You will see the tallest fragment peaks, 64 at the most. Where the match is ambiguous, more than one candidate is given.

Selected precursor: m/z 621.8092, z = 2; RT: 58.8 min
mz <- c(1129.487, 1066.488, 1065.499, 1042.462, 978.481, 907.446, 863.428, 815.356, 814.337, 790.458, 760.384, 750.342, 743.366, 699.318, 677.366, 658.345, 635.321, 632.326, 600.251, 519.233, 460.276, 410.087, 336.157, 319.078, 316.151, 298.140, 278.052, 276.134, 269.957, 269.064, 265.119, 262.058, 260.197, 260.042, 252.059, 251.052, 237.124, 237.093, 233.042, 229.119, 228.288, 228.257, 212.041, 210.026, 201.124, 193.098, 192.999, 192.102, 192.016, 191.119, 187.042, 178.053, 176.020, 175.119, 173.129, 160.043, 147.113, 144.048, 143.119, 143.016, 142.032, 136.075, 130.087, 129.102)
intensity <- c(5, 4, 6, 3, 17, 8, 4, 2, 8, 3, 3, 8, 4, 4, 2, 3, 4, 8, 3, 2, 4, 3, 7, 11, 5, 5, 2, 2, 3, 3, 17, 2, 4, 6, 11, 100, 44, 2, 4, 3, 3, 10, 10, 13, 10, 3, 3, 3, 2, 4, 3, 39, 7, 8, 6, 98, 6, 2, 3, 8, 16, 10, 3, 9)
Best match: TYAFQGDAQ(+0.98)LK (very likely, 90%)
PTMs: deamidation on Q9
Elemental formula: C56H83N13O19
Bonds covered: 7 of 10
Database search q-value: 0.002
Observed mass: 1241.604 Da
Peak labels:
y1	147.113
y2	260.197
y4	460.276
y6	632.326
y7	760.384
y8	907.446
y9	978.481
b2	265.119
b3	336.157
y1-H2O	129.102
y1-NH3	130.087
y7-NH3	743.366
a2	237.124
immonium Y	136.075

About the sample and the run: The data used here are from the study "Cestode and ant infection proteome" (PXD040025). The analysed material came from Temnothorax nylanderi. Proteins were proteolysed with trypsin. MS instrument: Q Exactive HF | fragmentation: HCD.